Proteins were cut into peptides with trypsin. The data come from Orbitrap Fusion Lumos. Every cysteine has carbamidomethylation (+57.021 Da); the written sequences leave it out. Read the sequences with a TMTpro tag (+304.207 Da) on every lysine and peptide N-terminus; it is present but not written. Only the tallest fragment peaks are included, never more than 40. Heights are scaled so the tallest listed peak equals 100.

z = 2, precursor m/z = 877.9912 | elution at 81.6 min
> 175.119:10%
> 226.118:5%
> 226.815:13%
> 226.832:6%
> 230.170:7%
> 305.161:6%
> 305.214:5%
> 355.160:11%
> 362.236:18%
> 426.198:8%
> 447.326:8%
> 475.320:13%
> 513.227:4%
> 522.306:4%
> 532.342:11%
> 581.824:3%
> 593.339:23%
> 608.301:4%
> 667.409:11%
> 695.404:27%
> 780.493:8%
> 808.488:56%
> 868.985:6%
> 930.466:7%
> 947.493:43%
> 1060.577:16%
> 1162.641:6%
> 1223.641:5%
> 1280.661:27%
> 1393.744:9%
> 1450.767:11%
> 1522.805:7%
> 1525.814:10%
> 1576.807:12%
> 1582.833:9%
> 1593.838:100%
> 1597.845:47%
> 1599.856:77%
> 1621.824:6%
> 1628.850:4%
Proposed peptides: {"GIGYLPQEASIFR": "99%"}
Molecular formula: C75[13C]7H128N18[15N]2O22
Matched intensity: 52%
Cleavages seen: 8 of 12
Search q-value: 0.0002
Stretches of unproven order: P6-E8, S10-F12
Assignments:
808.488 b5
947.493 y8
1280.661 y11
695.404 b4
593.339 y5
362.236 b1
1060.577 y9
475.320 b2
532.342 b3
667.409 a4
355.160 int(PQE)
175.119 y1
1393.744 y12
426.198 int(PQEA)
447.326 a2
780.493 a5
930.466 y8-NH3
868.985 precursor-H2O²⁺
305.161 y2-NH3
1162.641 b8
226.118 int(PQ)
1223.641 y10
305.214 whole tag
522.306 y4
513.227 int(PQEAS)